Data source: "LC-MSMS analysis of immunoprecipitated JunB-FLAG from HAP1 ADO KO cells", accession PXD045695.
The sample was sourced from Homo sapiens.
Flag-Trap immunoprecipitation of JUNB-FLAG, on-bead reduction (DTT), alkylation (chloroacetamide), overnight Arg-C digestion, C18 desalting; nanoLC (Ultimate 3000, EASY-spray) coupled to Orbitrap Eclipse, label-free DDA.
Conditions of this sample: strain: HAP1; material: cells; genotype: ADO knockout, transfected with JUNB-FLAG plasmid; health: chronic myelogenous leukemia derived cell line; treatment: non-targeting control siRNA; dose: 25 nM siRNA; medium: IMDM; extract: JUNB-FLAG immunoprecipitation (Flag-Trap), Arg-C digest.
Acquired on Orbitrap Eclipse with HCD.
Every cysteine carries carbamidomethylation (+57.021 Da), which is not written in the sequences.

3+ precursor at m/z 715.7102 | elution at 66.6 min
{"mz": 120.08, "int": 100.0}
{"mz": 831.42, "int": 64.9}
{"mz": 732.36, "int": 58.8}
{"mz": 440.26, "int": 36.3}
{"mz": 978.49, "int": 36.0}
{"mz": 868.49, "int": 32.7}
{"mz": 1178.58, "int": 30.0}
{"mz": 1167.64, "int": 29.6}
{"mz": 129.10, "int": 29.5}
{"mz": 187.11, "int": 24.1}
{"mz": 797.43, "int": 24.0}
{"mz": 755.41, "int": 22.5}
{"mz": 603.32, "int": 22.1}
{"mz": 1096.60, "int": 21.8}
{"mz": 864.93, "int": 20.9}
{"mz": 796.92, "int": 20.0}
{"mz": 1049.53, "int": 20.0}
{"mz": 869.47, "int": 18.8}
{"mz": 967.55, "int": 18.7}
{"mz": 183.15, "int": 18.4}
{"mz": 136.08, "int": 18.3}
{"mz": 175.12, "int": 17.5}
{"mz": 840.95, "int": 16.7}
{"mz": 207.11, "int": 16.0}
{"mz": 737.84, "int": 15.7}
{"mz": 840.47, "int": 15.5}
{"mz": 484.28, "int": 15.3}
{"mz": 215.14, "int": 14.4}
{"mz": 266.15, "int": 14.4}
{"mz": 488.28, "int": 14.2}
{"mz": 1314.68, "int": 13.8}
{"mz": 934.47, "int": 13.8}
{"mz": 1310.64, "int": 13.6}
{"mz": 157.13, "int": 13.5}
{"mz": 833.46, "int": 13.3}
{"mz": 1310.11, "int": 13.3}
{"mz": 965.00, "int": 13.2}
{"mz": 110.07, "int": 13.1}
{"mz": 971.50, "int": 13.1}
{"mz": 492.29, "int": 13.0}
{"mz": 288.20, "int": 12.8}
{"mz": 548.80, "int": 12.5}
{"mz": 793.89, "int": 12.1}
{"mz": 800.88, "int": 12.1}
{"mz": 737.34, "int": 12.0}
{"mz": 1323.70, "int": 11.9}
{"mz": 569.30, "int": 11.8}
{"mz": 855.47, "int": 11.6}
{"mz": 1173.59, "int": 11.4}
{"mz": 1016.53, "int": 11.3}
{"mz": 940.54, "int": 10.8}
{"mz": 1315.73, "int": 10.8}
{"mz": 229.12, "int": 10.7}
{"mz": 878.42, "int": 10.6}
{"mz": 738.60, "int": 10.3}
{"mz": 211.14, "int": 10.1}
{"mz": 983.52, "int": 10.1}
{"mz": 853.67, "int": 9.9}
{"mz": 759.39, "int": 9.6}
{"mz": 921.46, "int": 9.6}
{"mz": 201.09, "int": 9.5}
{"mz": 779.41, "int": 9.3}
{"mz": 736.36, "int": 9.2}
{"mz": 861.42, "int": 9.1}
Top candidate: IEERLNLVEAFVEDAELR, 0.99
Mods: none; Mass error: -1.2 ppm; Explained intensity: 50%; Backbone bonds with an ion: 13 of 17; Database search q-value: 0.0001; Protein match: DNA mismatch repair protein Msh2 (MSH2, P43246); Position in protein: 356-373; Protein's organism: Homo sapiens; Neutral mass: 2144.109 Da
Assigned peaks: 175.12 = y1 | 288.20 = y2 | 488.28 = y4 | 603.32 = y5 | 732.36 = y6 | 831.42 = y7 | 978.49 = y8 | 1049.53 = y9 | 1178.58 = y10 | 1016.53 = y17++ | 755.41 = b6 | 868.49 = b7 | 967.55 = b8 | 484.28 = b8++ | 1096.60 = b9 | 548.80 = b9++ | 1167.64 = b10 | 864.93 = b15++ | 215.14 = a2 | 201.09 = internal EA | 229.12 = internal VE | 120.08 = Imm-F